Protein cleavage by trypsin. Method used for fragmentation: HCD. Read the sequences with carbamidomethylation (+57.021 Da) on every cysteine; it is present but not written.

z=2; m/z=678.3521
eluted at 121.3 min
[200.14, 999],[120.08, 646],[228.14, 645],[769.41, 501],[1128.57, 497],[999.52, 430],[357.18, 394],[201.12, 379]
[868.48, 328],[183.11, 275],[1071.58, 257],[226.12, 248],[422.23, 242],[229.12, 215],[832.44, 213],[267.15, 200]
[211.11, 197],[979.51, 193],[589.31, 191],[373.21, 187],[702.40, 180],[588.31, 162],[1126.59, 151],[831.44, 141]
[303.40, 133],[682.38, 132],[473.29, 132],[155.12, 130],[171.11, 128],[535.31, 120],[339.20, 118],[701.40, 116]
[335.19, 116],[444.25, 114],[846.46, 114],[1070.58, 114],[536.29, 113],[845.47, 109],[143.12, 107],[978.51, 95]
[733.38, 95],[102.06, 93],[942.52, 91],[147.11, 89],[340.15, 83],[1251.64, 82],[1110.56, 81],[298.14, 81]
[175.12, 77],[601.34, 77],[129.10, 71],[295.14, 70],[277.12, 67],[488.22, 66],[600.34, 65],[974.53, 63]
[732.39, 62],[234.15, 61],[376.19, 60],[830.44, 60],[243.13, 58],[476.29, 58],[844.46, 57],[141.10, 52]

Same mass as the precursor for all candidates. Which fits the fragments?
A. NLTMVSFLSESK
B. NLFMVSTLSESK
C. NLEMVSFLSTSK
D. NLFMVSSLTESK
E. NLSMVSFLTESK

C = NLEMVSFLSTSK.

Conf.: firm
Assigned peaks: {"147.11": "y1 +K", "234.15": "y2 +S", "335.19": "y3 +T", "422.23": "y4 +S", "535.31": "y5 +L", "682.38": "y6 +F", "769.41": "y7 +S", "868.48": "y8 +V", "999.52": "y9 +M", "1128.57": "y10 +E", "228.14": "b2 +NL", "357.18": "b3 +E", "488.22": "b4 +M", "129.10": "y1-18", "1110.56": "y10-18", "211.11": "b2-17", "340.15": "b3-17", "200.14": "a2", "183.11": "LS-18 internal", "201.12": "LS internal", "243.13": "LE internal", "102.06": "E immonium", "120.08": "F immonium"}
Probable co-eluting peptide: GLLPQLMGVAPEK, 2+, precursor 676.89. Ions: b2 171.11, y3 373.21, y4 444.25, y6 600.34, y8 844.46